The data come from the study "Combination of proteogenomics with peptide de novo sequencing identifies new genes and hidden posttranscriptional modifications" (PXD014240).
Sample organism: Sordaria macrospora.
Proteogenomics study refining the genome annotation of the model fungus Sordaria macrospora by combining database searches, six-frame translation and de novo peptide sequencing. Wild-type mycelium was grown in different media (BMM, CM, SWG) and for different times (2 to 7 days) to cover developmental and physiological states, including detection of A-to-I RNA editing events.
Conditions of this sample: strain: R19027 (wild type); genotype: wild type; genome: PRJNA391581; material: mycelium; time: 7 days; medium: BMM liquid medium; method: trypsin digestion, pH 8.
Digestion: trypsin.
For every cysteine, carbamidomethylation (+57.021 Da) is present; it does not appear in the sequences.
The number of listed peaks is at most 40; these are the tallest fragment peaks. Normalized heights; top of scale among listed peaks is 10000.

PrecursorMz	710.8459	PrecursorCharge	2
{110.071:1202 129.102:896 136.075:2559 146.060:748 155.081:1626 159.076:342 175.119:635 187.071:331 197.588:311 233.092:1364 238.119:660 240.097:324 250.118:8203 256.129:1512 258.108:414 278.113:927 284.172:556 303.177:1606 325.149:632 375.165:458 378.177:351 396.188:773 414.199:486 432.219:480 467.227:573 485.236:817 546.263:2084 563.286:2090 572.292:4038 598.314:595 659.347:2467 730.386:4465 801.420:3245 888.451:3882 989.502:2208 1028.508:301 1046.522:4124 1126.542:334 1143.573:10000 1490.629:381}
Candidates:
1) NYPGTSAAINEQR | almost certain, 99%
Mods: none
Formula: C59H93N19O22
Backbone bonds with an ion: 11 of 12
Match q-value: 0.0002
Organism: Sordaria macrospora
Precursor neutral mass: 1419.677 Da
Specificity: one end was not made by the enzyme
Order not shown by the fragments: N1-Y2
Identified fragments:
ion	m/z
immonium Y	136.075
int(PG)	155.081
int(GT)	159.076
y1	175.119
int(PGT-H2O)	238.119
int(EQ-H2O)	240.097
a2	250.118
int(PGT)	256.129
int(EQ)	258.108
b2	278.113
y2	303.177
b3	375.165
int(PGTSA)	414.199
y3	432.219
int(INEQ)	485.236
y4	546.263
y11-H2O 2+	563.286
y11 2+	572.292
y5	659.347
y6	730.386
y7	801.420
y8	888.451
y9	989.502
y10-H2O	1028.508
y10	1046.522
y11-NH3	1126.542
y11	1143.573